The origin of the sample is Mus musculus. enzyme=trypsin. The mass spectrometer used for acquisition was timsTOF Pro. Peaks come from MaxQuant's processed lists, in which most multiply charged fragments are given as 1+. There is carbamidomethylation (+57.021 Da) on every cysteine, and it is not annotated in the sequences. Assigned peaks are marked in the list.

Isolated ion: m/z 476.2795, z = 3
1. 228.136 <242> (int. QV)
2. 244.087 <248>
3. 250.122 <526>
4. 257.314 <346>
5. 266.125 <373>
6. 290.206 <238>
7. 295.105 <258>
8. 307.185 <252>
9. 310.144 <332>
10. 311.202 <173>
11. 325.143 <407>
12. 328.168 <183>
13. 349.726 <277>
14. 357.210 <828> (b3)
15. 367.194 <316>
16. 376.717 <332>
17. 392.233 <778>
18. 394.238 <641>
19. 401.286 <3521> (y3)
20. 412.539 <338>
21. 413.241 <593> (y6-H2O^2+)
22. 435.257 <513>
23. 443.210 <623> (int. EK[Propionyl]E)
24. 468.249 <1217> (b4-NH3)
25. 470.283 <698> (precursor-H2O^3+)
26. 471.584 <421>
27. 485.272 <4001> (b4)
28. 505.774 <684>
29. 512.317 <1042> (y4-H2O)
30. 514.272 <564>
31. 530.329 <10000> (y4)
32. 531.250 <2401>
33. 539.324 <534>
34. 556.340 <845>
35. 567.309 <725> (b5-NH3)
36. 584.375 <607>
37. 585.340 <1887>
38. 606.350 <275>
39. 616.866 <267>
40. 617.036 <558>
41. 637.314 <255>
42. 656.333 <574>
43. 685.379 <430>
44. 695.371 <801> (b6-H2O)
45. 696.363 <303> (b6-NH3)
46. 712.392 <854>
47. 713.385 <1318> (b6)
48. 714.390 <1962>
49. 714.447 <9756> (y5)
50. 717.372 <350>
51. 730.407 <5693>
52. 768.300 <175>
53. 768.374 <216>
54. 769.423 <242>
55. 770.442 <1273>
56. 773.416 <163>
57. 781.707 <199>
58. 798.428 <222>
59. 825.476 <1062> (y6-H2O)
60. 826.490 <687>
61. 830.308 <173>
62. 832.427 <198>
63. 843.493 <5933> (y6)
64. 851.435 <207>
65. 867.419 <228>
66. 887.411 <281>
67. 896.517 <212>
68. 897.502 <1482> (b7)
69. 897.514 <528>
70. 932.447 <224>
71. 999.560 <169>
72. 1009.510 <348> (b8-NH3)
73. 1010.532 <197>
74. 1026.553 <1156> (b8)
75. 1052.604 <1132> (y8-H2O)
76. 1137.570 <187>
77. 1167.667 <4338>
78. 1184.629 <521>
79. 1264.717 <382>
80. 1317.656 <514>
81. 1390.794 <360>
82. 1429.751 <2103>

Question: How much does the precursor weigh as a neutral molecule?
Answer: The value is 1425.817 Da, the product of (m/z − 1.00728) and 3.

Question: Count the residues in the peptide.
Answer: 11 residues long.

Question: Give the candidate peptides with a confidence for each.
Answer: KLDQVEK[Propionyl]ELLR - 90%